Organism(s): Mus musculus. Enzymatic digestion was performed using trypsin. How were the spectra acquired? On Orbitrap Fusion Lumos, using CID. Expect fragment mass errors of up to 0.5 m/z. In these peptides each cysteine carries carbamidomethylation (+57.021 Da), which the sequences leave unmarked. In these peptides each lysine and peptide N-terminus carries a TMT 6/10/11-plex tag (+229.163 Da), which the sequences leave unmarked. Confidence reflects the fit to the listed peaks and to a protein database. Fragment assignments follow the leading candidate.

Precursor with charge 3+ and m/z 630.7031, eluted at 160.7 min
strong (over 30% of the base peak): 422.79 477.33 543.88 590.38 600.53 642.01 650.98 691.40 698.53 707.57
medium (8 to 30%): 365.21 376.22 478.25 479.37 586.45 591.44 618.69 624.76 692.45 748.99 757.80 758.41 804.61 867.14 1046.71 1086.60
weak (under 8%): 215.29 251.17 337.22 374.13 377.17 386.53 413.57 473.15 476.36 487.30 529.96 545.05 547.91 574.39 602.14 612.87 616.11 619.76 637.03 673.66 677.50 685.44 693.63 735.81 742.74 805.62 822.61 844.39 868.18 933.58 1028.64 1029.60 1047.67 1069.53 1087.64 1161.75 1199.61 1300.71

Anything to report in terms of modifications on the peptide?
The answer is no.

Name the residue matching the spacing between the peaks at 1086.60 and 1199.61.
The observed gap, 113.01, agrees with the residue mass of leucine or isoleucine (L/I), 113.08.

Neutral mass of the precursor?
1889.087 Da, obtained as 3 × (m/z − 1.00728).

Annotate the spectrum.
376.22 = y(1) +K, 477.33 = y(2) +T, 590.38 = y(3) +L, 691.40 = y(4) +T, 804.61 = y(5) +L, 933.58 = y(6) +E, 1046.71 = y(7) +L, 1161.75 = y(8) +D, 251.17 = b(2)²⁺ +RD, 365.21 = b(4)²⁺ +ID, 844.39 = b(5) +D, 422.79 = b(5)²⁺, 1086.60 = b(7) +LE, 543.88 = b(7)²⁺, 1199.61 = b(8) +L, 600.53 = b(8)²⁺, 1300.71 = b(9) +T, 650.98 = b(9)²⁺, 707.57 = b(10)²⁺ +L, 757.80 = b(11)²⁺ +T, 1028.64 = y(7)-H2O, 1069.53 = b(7)-NH3, 642.01 = b(9)-H2O²⁺, 698.53 = b(10)-H2O²⁺, 748.99 = b(11)-H2O²⁺, 586.45 = a(3), 624.76 = p-H2O³⁺, 377.17 = y(1) M+1, 478.25 = y(2) M+1, 591.44 = y(3) M+1, 692.45 = y(4) M+1, 805.62 = y(5) M+1, 1047.67 = y(7) M+1, 1087.64 = b(7) M+1

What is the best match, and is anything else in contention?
{"RDIDDLELTLTK": "confident"}

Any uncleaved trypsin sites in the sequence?
1 (after R1).

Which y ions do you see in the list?
y1, y2, y3, y4, y5, y6, y7 and y8.

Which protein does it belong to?
Myosin, heavy polypeptide 13, skeletal muscle (Myh13, B1AR69), residues 956 to 967.